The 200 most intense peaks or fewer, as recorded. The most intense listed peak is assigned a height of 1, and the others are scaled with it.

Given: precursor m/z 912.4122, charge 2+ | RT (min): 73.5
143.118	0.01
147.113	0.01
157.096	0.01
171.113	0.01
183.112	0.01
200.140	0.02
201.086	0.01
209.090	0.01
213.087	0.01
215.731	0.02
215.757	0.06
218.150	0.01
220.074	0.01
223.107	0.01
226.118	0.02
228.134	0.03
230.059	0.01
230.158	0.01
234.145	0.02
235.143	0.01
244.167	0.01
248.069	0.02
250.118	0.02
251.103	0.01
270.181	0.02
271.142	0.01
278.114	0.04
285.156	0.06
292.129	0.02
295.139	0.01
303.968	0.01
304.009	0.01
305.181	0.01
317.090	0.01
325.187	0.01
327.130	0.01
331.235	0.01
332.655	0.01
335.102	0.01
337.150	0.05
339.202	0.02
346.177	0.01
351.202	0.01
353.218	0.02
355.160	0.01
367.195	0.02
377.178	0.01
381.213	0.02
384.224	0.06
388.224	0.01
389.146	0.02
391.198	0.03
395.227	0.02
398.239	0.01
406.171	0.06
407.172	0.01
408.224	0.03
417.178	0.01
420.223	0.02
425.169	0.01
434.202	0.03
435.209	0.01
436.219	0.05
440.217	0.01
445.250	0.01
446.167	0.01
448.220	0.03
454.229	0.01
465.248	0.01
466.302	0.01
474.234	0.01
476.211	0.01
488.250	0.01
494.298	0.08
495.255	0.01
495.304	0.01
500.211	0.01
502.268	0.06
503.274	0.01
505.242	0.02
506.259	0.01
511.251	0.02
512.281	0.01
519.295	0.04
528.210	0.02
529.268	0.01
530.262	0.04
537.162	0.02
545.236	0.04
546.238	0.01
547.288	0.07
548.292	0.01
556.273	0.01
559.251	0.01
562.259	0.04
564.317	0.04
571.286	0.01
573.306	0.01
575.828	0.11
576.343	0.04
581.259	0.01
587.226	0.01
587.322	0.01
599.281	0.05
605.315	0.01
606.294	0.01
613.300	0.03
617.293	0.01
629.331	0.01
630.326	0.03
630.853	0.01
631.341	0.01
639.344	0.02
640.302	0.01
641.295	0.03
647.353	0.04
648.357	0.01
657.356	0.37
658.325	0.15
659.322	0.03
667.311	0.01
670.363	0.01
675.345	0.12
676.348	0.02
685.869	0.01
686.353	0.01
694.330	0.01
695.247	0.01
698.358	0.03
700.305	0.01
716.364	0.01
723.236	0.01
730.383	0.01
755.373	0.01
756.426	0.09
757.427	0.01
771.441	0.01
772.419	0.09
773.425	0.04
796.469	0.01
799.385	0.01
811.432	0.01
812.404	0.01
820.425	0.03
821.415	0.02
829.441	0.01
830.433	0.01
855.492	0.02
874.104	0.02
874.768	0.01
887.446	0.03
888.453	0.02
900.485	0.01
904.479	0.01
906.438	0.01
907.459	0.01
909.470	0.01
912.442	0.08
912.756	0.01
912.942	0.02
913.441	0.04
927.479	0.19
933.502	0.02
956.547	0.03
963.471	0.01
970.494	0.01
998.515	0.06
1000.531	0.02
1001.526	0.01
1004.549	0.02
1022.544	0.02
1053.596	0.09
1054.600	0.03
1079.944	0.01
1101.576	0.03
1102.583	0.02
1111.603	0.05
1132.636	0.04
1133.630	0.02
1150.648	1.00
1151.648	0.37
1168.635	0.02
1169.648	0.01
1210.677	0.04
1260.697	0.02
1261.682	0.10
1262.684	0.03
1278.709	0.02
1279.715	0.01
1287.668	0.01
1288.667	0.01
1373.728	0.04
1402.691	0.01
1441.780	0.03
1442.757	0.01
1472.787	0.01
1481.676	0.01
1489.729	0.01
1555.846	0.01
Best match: C[Carbamidomethyl]SSSDWTLDPQELASK
How sure: 0.90
Next best: none
Modifications: carbamidomethylation on C1
Calculated mass: 1822.8043 Da
Mass error: +3.0 ppm
Matched intensity: 13%
Backbone bonds with an ion: 11 of 15
Identified fragments: 147.113 is y1; 220.074 is a2; 230.059 is b2-H2O; 234.145 is y2; 248.069 is b2; 305.181 is y3; 317.090 is b3-H2O; 335.102 is b3; 537.162 is b5; 657.356 is y6-H2O; 695.247 is a6; 723.236 is b6; 772.419 is y7; 773.425 is y7 13C; 887.446 is y8; 888.453 is y8 13C; 1000.531 is y9; 1001.526 is y9 13C; 1101.576 is y10; 1102.583 is y10 13C; 1287.668 is y11; 1288.667 is y11 13C; 1402.691 is y12; 1489.729 is y13

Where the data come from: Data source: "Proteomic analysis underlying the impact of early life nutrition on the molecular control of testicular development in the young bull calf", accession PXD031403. The analysed material came from Bos taurus. Sample details: material: testes parenchyma. Proteins were proteolysed with trypsin. MS2 spectra: HCD, acquired on Q Exactive.